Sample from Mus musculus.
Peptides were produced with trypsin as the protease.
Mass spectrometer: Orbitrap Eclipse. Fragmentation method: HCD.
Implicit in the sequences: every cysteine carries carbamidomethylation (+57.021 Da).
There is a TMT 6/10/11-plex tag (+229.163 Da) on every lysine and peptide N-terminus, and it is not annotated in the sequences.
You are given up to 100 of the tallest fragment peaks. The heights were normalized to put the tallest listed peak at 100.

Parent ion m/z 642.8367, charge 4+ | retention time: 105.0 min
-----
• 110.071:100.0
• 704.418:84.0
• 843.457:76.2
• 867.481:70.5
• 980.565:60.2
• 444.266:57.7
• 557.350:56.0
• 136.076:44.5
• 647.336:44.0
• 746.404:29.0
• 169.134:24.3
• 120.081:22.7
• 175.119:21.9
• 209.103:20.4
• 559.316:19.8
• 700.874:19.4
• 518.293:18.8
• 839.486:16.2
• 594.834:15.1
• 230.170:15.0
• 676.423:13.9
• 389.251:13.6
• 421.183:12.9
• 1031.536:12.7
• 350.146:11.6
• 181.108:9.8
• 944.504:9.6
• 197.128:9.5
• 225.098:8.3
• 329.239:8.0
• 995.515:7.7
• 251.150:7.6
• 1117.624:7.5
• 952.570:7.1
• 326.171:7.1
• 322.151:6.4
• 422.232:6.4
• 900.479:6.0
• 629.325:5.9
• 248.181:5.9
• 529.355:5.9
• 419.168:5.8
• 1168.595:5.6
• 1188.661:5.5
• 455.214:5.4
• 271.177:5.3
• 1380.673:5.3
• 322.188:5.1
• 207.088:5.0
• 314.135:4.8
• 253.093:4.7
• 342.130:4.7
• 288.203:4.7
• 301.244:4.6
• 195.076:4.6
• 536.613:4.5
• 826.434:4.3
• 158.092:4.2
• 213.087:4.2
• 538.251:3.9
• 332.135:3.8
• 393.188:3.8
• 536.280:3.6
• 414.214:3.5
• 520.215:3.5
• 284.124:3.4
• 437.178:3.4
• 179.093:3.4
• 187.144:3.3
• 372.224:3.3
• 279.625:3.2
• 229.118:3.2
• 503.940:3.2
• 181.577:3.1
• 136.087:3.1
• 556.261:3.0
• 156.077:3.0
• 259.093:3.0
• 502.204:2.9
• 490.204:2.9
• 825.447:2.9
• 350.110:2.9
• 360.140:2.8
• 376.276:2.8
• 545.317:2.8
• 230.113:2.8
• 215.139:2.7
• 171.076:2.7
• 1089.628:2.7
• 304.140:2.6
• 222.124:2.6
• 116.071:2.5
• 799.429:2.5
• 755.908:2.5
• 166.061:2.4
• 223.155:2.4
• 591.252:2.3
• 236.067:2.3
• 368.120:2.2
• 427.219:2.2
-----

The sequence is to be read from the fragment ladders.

Precursor m/z = 642.8367, charge = 4+, neutral mass = 2567.318 Da.

Starting from water plus a proton (19.018), the y series reads from the C-terminus:
y1 175.119: +156.101 = R
y2 288.203: +113.084 = L/I
y3 389.251: +101.048 = T
y4 518.293: +129.042 = E
y5 647.336: +129.043 = E
y6 746.404: +99.068 = V
y7 843.457: +97.053 = P
y8 944.504: +101.047 = T
y9 1031.536: +87.032 = S
y10 1168.595: +137.059 = H
y12 1380.673: +212.078 = a gap, perhaps D + P
From the end of the y ladder to the whole peptide (MH+): 1187.65 = an unread stretch

The b ions, taken from the N-terminus, build up from a proton (1.007):
b1 329.239: +328.232 = V with the terminal +229.16
b2 444.266: +115.027 = D
b3 557.350: +113.084 = L/I
b4 704.418: +147.068 = F
b5 867.481: +163.063 = Y
b6 980.565: +113.084 = L/I
b7 1117.624: +137.059 = H
b8 1188.661: +71.037 = A

From these steps alone: VDLFYLHA[gap 212.078]HSTPVEETLR. Each L may be isoleucine.

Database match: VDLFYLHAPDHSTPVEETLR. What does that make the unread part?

212.078 = PD (calculated 212.080)
The peptide's calculated mass is 2567.322 Da.

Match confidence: confident
Annotated peaks: 110.071 -> imm. H | 120.081 -> imm. F | 136.076 -> imm. Y | 158.092 -> y1-NH3+ | 169.134 -> int PV-CO | 175.119 -> y1+ | 181.108 -> int HA-CO | 187.144 -> int TL-CO | 197.128 -> int PV | 207.088 -> int HS-H2O | 209.103 -> int HA | 213.087 -> int PD | 215.139 -> int TL | 223.155 -> int LH-CO | 225.098 -> int HS | 229.118 -> int DL | 230.170 -> tag ion | 251.150 -> int LH | 253.093 -> int DH | 259.093 -> int EE | 271.177 -> y2-NH3+ | 284.124 -> int APD | 288.203 -> y2+ | 301.244 -> a1+ | 322.188 -> int LHA | 326.171 -> int PVE | 329.239 -> b1+ | 342.130 -> int EET-H2O | 350.146 -> int PDH | 360.140 -> int EET | 372.224 -> y3-NH3+ | 389.251 -> y3+ | 414.214 -> int YLH | 421.183 -> int HAPD | 422.232 -> y7++ | 427.219 -> int TPVE | 437.178 -> int PDHS | 444.266 -> b2+ | 455.214 -> int PVEE | 518.293 -> y4+ | 529.355 -> a3+ | 556.261 -> int PVEET | 557.350 -> b3+ | 559.316 -> b7++ | 594.834 -> b8++ | 629.325 -> y5-H2O+ | 647.336 -> y5+ | 676.423 -> a4+ | 700.874 -> b10++ | 704.418 -> b4+ | 746.404 -> y6+ | 825.447 -> y7-H2O+ | 826.434 -> y7-NH3+ | 839.486 -> a5+ | 843.457 -> y7+ | 867.481 -> b5+ | 944.504 -> y8+ | 952.570 -> a6+ | 980.565 -> b6+ | 1031.536 -> y9+ | 1089.628 -> a7+ | 1117.624 -> b7+ | 1168.595 -> y10+ | 1188.661 -> b8+ | 1380.673 -> y12+